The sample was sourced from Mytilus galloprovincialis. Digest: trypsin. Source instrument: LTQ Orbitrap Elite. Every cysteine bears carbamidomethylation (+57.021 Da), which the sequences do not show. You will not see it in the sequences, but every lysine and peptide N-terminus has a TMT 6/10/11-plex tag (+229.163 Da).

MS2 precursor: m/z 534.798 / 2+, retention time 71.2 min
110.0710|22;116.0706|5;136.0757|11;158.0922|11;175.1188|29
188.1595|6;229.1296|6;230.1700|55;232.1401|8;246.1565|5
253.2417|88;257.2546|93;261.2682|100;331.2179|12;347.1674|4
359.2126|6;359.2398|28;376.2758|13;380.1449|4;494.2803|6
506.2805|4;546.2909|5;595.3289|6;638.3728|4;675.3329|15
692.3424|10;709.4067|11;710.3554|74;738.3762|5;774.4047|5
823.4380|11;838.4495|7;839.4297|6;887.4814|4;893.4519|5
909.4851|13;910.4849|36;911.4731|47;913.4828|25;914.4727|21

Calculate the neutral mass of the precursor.
1067.581 Da, which is the difference m/z − 1.00728 multiplied by 2.

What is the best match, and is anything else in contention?
TYTDLAR (confidence 99%)

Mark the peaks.
136.0757: imm Y | 158.0922: y1-NH3 | 175.1188: y1 | 229.1296: y2-NH3 | 230.1700: tag ion | 246.1565: y2 | 331.2179: b1 | 359.2398: y3 | 380.1449: int. YTD | 494.2803: b2 | 595.3289: b3 | 692.3424: b4-H2O | 710.3554: b4 | 738.3762: y6 | 823.4380: b5

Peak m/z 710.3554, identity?
Identity of m/z 710.3554: b4 - the first 4 residues (TYTD), charge 1+.

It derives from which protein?
Kinesin-like protein (MGAL_10B032452, A0A8B6EJE5), residues 643 to 649.

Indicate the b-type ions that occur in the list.
b1, b2, b3, b4 and b5.